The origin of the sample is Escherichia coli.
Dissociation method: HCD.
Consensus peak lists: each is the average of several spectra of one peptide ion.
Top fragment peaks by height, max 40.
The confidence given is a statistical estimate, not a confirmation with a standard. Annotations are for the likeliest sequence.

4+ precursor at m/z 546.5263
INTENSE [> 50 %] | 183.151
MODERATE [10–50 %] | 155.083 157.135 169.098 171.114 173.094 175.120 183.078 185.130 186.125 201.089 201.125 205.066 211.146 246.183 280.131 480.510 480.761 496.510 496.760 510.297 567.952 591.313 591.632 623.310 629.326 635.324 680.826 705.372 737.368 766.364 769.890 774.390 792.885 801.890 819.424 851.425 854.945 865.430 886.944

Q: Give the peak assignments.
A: [(246.183, "y2 +VK"), (635.324, "y5 +NM(ox)Q"), (766.364, "y6 +M"), (865.430, "y7 +V"), (623.310, "y10(2+) +HDK"), (680.826, "y11(2+) +D"), (737.368, "y12(2+) +L"), (801.890, "y13(2+) +E"), (851.425, "y14(2+) +V"), (567.952, "y14(3+)"), (886.944, "y15(2+) +A"), (591.632, "y15(3+)"), (629.326, "y16(3+) +L"), (496.510, "y17(4+) +P"), (201.089, "b2 +EA"), (591.313, "y10-CH4SO(2+)"), (705.372, "y12-CH4SO(2+)"), (769.890, "y13-CH4SO(2+)"), (792.885, "y13-H2O(2+)"), (819.424, "y14-CH4SO(2+)"), (854.945, "y15-CH4SO(2+)"), (183.078, "b2-H2O"), (280.131, "b3-H2O"), (173.094, "a2"), (157.135, "int. LA-CO"), (169.098, "int. AP"), (171.114, "int. AV"), (183.151, "int. PL-CO"), (185.130, "int. LA"), (211.146, "int. PL"), (510.297, "int. PLAVE"), (496.760, "y17(4+) isotope")]

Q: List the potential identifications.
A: EAPLAVELDHDKVMNM(ox)QVK (confidence 95%) or EAPLAVELDHDKVM(ox)NMQVK (confidence 5%)
The peaks do not settle the modification site.